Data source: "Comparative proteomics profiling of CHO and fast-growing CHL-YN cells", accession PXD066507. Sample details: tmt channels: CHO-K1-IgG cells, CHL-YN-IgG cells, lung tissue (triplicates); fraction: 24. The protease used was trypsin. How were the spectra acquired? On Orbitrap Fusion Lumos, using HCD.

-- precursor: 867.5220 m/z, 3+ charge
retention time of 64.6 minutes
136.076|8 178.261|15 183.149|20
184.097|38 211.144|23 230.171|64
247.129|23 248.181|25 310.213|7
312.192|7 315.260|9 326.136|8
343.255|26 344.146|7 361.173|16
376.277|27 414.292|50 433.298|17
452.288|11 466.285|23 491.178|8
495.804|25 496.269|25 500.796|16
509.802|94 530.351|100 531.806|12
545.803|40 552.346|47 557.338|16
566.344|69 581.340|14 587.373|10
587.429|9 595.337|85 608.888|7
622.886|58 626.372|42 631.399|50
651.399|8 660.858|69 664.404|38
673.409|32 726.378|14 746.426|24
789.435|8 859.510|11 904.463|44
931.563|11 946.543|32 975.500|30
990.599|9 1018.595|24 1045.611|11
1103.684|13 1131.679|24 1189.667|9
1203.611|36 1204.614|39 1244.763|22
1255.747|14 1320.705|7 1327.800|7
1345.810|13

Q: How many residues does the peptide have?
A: 18 residues long.

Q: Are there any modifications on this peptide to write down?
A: Yes. What should be reported: a TMT 6/10/11-plex tag on the N-terminus, a TMT 6/10/11-plex tag on K1 and a TMT 6/10/11-plex tag on K18.

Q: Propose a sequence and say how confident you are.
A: [TMT6plex]-K[TMT6plex]ESQSILTPLVSLDTPGK[TMT6plex] (almost certain, 99%)

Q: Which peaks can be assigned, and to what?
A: 530.351 is y3; 509.802 is b5²⁺; 566.344 is b6²⁺; 230.171 is cleaved tag; 622.886 is b7²⁺; 631.399 is y4; 664.404 is b8-H2O²⁺; 673.409 is b8²⁺; 946.543 is y7; 376.277 is y1; 1131.679 is b6; 1018.595 is b5; 746.426 is y5; 466.285 is b4²⁺; 211.144 is int(PL); 1244.763 is b7; 183.149 is int(PL-CO); 433.298 is y2; 557.338 is b6-H2O²⁺; 500.796 is b5-H2O²⁺; 1255.747 is y10; 1345.810 is b8; 1103.684 is a6; 1045.611 is y8; 859.510 is y6; 931.563 is b4; 587.429 is b1; 990.599 is a5; 1327.800 is b8-H2O; 310.213 is int(PLV); 312.192 is int(LTP)

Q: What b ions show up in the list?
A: b1, b4, b5, b6, b7 and b8.

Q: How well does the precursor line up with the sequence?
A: +1.4 ppm, based on a calculated m/z of 867.5208.

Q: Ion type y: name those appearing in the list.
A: y1, y2, y3, y4, y5, y6, y7, y8 and y10.

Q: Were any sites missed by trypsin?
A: It contains 1, located after K1.